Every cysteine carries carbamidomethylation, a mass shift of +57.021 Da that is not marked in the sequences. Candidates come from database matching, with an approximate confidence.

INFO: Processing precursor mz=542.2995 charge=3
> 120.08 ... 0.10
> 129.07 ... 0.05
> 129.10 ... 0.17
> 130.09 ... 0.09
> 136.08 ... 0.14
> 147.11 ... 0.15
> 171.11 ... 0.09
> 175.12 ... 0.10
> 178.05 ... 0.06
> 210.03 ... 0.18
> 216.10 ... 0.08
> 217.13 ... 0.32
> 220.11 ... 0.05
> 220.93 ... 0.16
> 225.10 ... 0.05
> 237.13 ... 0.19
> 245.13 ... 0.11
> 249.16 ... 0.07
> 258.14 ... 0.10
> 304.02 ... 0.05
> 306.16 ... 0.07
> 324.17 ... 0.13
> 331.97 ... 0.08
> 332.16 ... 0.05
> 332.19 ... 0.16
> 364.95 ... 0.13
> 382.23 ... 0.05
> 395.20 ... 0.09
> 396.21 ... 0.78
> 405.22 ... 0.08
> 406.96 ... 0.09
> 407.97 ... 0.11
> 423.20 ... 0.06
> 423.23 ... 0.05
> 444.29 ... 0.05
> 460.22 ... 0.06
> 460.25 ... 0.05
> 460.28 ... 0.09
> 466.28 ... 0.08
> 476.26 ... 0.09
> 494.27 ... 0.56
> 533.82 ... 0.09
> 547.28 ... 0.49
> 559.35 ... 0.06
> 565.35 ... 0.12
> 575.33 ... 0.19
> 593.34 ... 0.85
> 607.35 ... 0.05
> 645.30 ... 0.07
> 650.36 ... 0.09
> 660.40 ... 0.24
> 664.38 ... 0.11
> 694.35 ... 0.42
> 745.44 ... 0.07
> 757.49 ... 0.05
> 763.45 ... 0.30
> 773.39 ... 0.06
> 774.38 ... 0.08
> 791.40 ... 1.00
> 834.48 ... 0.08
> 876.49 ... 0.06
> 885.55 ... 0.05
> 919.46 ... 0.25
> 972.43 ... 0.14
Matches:
1. VHSVAVIGAPFSQGQK (99%)
Modified residues: none
Calculated mass: 1623.8733 Da
Precursor mass error: +2.1 ppm
Backbone bonds with an ion: 13 of 15
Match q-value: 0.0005
Source protein: Arginase-2, mitochondrial (ARG2, P78540)
Species: Homo sapiens
Observed mass: 1623.877 Da
Assignments:
- y7, 791.40
- b6, 593.34
- y7^2, 396.21
- b5, 494.27
- y5, 547.28
- y6, 694.35
- int PF-CO, 217.13
- b8, 763.45
- y9, 919.46
- b2, 237.13
- b6-H2O, 575.33
- y1-H2O, 129.10
- y3, 332.19
- y1, 147.11
- b3, 324.17
- a6, 565.35
- int PF, 245.13
- immonium F, 120.08
- y2-NH3, 258.14
- b5-H2O, 476.26
- int HSVA, 395.20
- int VA, 171.11
- y1-NH3, 130.09
- b4-H2O, 405.22
- y7-NH3, 774.38
- int SQ, 216.10
- b9, 834.48
- a5, 466.28
- b8-H2O, 745.44
- b3-H2O, 306.16
- int PFSQGQ, 645.30
- int PFSQ, 460.22
- y7-H2O, 773.39
- b4, 423.23
- y4, 460.25
- b8^2, 382.23
- int HS, 225.10
- int PFS, 332.16
- int GA, 129.07

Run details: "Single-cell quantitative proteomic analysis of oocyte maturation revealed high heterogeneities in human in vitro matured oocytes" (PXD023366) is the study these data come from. The sample analysed here came from Homo sapiens. The sample: material: oocyte (single cell); time: metaphase II; treatment: in vitro maturation. Digestion protease: trypsin. Instrument: Q Exactive HF (fragmentation by HCD).